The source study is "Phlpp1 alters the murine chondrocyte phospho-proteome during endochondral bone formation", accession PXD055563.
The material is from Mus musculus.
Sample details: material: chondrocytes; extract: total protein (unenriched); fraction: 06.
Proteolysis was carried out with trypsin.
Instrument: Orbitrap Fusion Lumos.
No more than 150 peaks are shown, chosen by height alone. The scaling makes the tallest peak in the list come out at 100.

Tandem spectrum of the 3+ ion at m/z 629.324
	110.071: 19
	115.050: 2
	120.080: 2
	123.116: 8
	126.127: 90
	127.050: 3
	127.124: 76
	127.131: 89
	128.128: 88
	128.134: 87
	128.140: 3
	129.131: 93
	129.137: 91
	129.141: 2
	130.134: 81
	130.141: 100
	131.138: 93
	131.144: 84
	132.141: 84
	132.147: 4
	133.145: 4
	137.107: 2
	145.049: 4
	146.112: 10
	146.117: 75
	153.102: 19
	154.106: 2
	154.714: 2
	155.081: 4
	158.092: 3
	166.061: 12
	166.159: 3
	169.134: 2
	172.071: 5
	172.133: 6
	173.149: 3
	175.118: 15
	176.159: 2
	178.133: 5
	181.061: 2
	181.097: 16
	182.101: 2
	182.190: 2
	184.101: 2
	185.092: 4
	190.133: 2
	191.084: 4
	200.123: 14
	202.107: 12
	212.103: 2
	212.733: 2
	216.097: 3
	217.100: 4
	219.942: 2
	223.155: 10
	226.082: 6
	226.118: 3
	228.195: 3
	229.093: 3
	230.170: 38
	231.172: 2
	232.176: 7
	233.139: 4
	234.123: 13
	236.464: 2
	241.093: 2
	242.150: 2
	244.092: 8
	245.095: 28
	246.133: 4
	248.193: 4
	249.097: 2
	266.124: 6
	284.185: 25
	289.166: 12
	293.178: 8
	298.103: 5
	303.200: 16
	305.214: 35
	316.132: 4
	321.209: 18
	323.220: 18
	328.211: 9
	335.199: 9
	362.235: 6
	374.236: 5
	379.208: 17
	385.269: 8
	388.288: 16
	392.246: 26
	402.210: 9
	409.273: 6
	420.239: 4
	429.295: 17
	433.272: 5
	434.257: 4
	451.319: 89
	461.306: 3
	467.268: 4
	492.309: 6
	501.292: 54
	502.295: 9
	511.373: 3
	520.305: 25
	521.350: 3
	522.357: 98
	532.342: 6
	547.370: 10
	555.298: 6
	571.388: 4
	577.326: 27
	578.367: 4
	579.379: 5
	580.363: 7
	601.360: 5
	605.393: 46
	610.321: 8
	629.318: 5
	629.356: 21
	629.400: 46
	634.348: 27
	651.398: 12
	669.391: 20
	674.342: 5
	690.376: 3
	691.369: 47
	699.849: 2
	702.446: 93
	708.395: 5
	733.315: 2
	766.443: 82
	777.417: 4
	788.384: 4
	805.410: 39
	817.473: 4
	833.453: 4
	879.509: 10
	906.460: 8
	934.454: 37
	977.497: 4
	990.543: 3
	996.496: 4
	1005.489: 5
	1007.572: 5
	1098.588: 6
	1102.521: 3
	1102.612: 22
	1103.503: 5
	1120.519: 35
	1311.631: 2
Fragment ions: tag reporter at 126.127, tag reporter at 127.124, tag reporter at 127.131, tag reporter at 128.128, tag reporter at 128.134, tag reporter at 128.140, tag reporter at 129.131, tag reporter at 129.137, tag reporter at 129.141, tag reporter at 130.134, tag reporter at 130.141, tag reporter at 131.138, tag reporter at 131.144, tag reporter at 132.141, tag reporter at 132.147, tag reporter at 133.145, internal-GGG at 172.071, internal-GGN at 229.093, y3-CH4SO^2 at 303.200, whole tag at 305.214, internal-PM[+15.9949]A at 316.132, y3^2 at 335.199, b1 at 392.246, y1 at 451.319, a2 at 492.309, b2 at 520.305, y2 at 522.357, b3 at 577.326, y3-CH4SO at 605.393, b4 at 634.348, y3 at 669.391, b5-NH3 at 674.342, b5 at 691.369, y4-CH4SO at 702.446, y4 at 766.443, a6 at 777.417, b6-NH3 at 788.384, b6 at 805.410, y5-CH4SO at 817.473, a7 at 906.460, b7 at 934.454, a8 at 977.497, b8 at 1005.489, b9 at 1120.519
Proposed peptide: [+304.2071]-SQGGGNEADPM[+15.9949]AK[+304.2071]
Confidence: high
Modifications: a TMTpro tag on the N-terminus, oxidation on M11 and a TMTpro tag on K13
Theoretical neutral mass: 1884.9497 Da
Share of listed intensity explained: 67%
Cleavages seen: 12 of 12
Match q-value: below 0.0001
Protein's organism: Mus musculus
Precursor neutral mass: 1884.950 Da